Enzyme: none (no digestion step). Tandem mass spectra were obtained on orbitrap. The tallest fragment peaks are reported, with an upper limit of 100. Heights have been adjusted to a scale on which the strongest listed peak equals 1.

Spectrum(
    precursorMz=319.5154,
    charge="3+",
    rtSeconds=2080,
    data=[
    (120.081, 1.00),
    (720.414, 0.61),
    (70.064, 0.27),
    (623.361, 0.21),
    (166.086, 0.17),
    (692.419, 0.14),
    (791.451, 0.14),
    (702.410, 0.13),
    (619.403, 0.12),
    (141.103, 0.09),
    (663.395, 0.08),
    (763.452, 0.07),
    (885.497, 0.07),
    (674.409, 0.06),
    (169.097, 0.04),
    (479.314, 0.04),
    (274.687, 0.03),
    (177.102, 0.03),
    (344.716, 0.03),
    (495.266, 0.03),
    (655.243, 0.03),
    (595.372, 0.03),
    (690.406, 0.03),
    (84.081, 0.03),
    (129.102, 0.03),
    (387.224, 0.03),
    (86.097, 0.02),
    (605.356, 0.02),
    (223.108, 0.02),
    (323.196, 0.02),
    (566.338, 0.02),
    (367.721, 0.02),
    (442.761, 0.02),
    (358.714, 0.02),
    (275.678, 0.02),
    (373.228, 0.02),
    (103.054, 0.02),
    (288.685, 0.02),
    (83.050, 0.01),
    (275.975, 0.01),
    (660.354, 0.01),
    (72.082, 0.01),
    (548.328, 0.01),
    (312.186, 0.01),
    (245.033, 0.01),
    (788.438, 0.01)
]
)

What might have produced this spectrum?
APKRPPSGF
Confidence: confident
Other possibilities: none in contention

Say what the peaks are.
120.081 immonium F, 70.064 immonium P, 166.086 y1, 791.451 b8, 141.103 a2, 663.395 internal PKRPPS, 885.497 y8, 169.097 b2, 479.314 internal PKRP, 84.081 immonium K-NH3, 387.224 b8-H2O++, 223.108 y2, 367.721 b7++, 358.714 b7-H2O++, 275.678 b5++, 660.354 y6, 788.438 y7

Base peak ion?
m/z 120.081 represents immonium F, namely the immonium ion of phenylalanine.

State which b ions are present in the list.
b2, b5, b7 and b8.

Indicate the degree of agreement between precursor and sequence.
m/z calculated: 319.5153. Resulting error: +0.4 ppm.